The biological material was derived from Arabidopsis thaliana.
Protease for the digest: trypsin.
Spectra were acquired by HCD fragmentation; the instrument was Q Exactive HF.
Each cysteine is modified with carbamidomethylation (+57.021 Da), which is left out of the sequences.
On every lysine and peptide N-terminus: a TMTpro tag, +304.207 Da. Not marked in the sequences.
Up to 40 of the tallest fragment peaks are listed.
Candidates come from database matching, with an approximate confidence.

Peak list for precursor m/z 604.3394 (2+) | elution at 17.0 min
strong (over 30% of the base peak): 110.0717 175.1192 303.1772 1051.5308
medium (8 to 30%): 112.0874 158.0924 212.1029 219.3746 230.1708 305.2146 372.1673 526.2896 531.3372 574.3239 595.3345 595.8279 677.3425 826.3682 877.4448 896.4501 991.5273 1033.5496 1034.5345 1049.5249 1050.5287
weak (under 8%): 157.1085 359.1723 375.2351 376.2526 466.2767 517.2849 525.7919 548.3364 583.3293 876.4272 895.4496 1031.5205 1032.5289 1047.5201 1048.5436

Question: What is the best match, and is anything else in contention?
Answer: AGEDSLRR
Certainty: fairly high

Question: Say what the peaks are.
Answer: [(175.1192, "y1+"), (595.8279, "precursor-NH3++"), (595.3345, "precursor-H2O++"), (677.3425, "b4+"), (531.3372, "y4+"), (112.0874, "Imm-R-NH3"), (158.0924, "y1-NH3+"), (305.2146, "cleaved tag"), (517.2849, "b7++"), (157.1085, "y1-H2O+"), (376.2526, "b1+")]

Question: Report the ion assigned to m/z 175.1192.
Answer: The peak at m/z 175.1192 is y1+: the last residue (R), charge 1+.

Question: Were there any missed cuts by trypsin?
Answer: The sequence shows 1: after R7.

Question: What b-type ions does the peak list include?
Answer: b1, b4 and b7.